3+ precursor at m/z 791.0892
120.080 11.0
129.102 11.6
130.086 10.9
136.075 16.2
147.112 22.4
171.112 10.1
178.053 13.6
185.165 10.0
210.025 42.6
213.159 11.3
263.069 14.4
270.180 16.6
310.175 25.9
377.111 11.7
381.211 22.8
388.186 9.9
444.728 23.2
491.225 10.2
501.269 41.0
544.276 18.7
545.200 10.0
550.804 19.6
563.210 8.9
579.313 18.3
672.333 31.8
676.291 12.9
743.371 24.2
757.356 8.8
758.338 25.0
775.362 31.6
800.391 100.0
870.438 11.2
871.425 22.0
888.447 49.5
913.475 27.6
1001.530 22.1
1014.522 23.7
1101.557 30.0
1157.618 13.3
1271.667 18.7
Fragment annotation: 147.112 (y1 +K); 310.175 (y2 +Y); 381.211 (y3 +A); 544.276 (y4 +Y); 672.333 (y6 +GA); 743.371 (y7 +A); 800.391 (y8 +G); 913.475 (y9 +I); 1014.522 (y10 +T); 1101.557 (y11 +S); 1271.667 (y13 +GL); 263.069 (b2 +M[Oxidation]D); 377.111 (b3 +N); 563.210 (b5 +SV); 676.291 (b6 +L); 775.362 (b7 +V); 888.447 (b8 +L); 1001.530 (b9 +I); 1157.618 (b11 +VG); 129.102 (y1-H2O); 130.086 (y1-NH3); 545.200 (b5-H2O); 757.356 (b7-H2O); 758.338 (b7-NH3); 870.438 (b8-H2O); 871.425 (b8-NH3); 171.112 (int GL); 185.165 (int VL-CO); 213.159 (int VL); 270.180 (int IVG); 136.075 (imm. Y)
Peptide: M[Oxidation]DNSVLVLIVGLSTIGAGAYAYK
Conf.: high
Also possible: none in contention
Molecular formula: C107H175N25O33S; Mass error: -2.0 ppm; Share of listed intensity explained: 78%

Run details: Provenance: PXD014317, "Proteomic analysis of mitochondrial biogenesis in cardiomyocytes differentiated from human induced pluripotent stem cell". The study's record names Homo sapiens and Mus musculus. Recorded for this sample: material: heart; time: adult (90 days); extract: mitochondria-enriched protein extract. Cleaved with trypsin. MS/MS acquired on Q Exactive.